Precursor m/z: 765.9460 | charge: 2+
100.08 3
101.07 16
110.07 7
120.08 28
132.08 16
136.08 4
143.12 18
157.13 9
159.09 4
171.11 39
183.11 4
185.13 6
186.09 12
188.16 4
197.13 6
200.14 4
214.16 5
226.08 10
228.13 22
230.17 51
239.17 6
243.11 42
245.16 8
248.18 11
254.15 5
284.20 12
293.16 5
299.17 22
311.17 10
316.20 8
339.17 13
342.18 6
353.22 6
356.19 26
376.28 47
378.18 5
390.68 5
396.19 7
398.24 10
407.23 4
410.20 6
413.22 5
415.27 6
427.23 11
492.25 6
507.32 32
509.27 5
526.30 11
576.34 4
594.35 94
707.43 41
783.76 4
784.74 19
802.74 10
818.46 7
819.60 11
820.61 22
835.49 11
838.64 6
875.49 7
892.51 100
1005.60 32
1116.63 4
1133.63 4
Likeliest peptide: VALNQIGQISMK(+229.16) 99%
Mods: a TMT 6/10/11-plex tag on K12; Elemental formula: C64[13C]4H120N17[15N]O19S; Calculated monoisotopic mass: 1529.8802 Da; Bonds covered: 10 of 11; Measured neutral mass: 1529.877 Da; Order not fixed by the main ion series: V1-A2
Marked peaks:
y1 +K(+229.16)	376.28
y2 +M	507.32
y3 +S	594.35
y4 +I	707.43
y5 +Q	835.49
y6 +G	892.51
y7 +I	1005.60
b2 +VA	171.11
b3 +L	284.20
b4 +N	398.24
b5 +Q	526.30
y5-NH3	818.46
y6-NH3	875.49
y8-NH3	1116.63
b5-NH3	509.27
a2	143.12
internal AL-CO	157.13
internal AL	185.13
internal GQ	186.09
internal LN-CO	200.14
internal LN	228.13
internal NQ	243.11
internal ALN	299.17
internal LNQ	356.19
internal NQIG	413.22
internal ALNQ	427.23
Imm-Q	101.07
intact tag	230.17

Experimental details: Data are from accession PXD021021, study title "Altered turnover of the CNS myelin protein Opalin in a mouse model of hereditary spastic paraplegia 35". Sample source (organism): Mus musculus. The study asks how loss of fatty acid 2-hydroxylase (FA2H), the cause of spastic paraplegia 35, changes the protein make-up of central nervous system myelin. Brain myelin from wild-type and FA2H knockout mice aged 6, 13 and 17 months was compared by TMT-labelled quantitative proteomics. The sample: material: brain myelin; mixed conditions: wild type and FA2H knockout at 6, 13 and 17 months. Proteins were cut into peptides with trypsin. The mass spectrometer was LTQ Orbitrap Velos. Where isotope peaks gave a fragment's charge, it was converted to its singly charged m/z.